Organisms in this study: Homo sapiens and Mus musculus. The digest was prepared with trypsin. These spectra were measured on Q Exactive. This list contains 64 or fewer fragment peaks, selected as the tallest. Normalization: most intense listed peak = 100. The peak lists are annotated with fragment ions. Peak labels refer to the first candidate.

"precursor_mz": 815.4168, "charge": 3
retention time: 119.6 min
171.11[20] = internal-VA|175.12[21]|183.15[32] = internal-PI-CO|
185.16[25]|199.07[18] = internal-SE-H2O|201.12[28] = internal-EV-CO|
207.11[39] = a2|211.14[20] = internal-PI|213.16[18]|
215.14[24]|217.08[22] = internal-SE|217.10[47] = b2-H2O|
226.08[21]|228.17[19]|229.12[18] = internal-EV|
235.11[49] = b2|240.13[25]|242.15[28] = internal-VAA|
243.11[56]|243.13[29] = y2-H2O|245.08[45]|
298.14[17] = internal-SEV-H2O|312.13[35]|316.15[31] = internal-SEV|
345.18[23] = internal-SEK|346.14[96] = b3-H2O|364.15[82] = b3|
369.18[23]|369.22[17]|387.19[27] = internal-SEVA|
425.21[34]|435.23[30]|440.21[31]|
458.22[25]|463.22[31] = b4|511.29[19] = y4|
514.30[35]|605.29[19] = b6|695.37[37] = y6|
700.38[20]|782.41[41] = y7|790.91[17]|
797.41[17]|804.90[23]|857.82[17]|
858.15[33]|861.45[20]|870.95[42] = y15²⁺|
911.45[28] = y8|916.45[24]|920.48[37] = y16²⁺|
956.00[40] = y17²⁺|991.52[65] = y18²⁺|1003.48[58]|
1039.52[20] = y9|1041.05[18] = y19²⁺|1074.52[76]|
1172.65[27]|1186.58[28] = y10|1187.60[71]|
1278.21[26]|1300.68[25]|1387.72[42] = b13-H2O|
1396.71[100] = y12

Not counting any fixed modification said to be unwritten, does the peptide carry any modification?
None.

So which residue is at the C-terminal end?
Residue: glutamate (E).

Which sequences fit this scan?
- FSEVAAVSEKPIFQESPSHLLE | almost certain, 99%